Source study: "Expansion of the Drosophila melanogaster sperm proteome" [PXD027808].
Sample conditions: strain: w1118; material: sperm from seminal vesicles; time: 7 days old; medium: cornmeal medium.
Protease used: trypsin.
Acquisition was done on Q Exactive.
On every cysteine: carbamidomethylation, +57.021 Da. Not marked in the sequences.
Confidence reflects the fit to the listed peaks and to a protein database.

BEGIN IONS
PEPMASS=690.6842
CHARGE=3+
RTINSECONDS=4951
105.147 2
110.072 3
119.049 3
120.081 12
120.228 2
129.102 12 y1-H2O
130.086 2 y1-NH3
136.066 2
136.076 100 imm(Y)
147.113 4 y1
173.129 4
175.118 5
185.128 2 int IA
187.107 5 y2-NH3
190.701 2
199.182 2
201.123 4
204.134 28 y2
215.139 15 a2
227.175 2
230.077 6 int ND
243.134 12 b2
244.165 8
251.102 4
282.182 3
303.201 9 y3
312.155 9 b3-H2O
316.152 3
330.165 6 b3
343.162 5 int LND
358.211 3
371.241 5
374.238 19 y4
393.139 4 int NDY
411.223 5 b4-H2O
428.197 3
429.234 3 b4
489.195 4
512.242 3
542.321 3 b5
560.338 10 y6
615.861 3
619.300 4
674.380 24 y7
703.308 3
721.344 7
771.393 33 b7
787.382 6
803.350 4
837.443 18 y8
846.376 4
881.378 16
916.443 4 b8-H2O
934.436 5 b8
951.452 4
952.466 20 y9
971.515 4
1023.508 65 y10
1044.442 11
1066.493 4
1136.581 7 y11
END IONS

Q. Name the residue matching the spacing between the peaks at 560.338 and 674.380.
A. A residue mass of 114.043, that of asparagine (N), matches the observed gap of 114.042.

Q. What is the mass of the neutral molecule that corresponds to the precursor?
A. Computed: 2069.031 Da. Method: (m/z − 1.00728) × 3.

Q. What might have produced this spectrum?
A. LESVLNDYIADYNSVAVGK
Confidence: near certain